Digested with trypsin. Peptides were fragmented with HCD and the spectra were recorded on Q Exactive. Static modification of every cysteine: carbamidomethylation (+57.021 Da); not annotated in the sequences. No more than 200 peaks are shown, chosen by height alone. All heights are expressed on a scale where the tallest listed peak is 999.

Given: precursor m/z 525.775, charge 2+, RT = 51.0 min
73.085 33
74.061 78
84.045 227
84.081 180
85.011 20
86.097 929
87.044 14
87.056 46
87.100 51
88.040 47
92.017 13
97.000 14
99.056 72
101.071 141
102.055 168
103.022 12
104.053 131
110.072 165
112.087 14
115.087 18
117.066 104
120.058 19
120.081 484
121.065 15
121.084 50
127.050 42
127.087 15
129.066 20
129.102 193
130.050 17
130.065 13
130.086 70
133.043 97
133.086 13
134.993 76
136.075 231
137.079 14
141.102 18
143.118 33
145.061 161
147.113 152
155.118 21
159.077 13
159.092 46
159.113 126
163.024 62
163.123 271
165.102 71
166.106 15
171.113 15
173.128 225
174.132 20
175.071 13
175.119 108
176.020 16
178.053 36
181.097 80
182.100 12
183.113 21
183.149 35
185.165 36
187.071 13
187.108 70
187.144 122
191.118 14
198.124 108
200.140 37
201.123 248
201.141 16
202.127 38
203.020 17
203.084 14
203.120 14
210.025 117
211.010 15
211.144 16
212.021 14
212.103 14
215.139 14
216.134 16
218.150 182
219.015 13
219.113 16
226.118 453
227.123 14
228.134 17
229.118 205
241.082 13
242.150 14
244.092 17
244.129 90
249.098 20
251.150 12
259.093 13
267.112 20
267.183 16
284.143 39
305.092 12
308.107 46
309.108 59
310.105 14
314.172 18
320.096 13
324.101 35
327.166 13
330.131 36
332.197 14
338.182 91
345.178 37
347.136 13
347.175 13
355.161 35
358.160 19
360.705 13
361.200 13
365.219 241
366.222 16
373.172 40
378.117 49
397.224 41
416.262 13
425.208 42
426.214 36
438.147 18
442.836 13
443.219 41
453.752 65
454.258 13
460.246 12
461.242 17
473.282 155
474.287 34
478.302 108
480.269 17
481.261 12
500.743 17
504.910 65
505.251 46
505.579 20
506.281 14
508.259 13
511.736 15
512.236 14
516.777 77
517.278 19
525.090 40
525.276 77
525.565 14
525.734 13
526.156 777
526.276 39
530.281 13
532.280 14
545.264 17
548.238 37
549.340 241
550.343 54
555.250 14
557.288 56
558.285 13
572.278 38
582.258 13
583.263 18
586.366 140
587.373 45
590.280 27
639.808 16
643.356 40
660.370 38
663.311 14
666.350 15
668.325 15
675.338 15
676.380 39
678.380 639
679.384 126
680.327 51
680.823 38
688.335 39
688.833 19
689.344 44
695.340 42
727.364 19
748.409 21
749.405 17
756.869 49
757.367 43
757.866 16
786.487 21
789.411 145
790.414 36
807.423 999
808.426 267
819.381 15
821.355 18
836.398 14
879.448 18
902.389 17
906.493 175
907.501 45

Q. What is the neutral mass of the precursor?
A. 1049.535 Da; that is (m/z − 1.00728) times 2.

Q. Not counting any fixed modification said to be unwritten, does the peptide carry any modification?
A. No modification to report.

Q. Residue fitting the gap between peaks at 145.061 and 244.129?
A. The gap comes to 99.068. The residue that fits is valine (V), residue mass 99.068.

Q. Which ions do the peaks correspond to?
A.
147.113,y1 +K
218.150,y2 +A
365.219,y3 +F
478.302,y4 +L
549.340,y5 +A
678.380,y6 +E
807.423,y7 +E
906.493,y8 +V
453.752,y8²⁺
145.061,b2 +GS
244.129,b3 +V
373.172,b4 +E
129.102,y1-H2O
130.086,y1-NH3
200.140,y2-H2O
201.123,y2-NH3
660.370,y6-H2O
789.411,y7-H2O
127.050,b2-H2O
226.118,b3-H2O
355.161,b4-H2O
668.325,b7-H2O
117.066,a2
216.134,a3
345.178,a4
516.777,prec-H2O²⁺
159.113,internal SV-CO
187.108,internal SV
191.118,internal FA-CO
219.113,internal FA
229.118,internal VE
241.082,internal EE-H2O
259.093,internal EE
314.172,internal EAL
330.131,internal EEA
332.197,internal ALF
358.160,internal VEE
461.242,internal EALF
84.045,E-H2O immonium
84.081,K-NH3 immonium
86.097,L/I immonium
102.055,E immonium
120.081,F immonium
87.100,L/I immonium+i
121.084,F immonium+i
202.127,y2-NH3+i
227.123,b3-H2O+i
366.222,y3+i
454.258,y8²⁺+i
517.278,prec-H2O²⁺+i
550.343,y5+i
679.384,y6+i
790.414,y7-H2O+i
808.426,y7+i
907.501,y8+i

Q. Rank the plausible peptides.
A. GSVEEALFAK [almost certain, 99%]

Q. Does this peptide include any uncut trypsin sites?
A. Missed sites: 0.

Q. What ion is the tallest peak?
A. The annotation at m/z 807.423 is y7, which stands for the last 7 residues (EEALFAK), charge 1+.

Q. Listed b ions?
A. b2, b3 and b4.

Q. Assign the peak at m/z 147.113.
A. The m/z 147.113 peak is y1, meaning the last residue (K), charge 1+.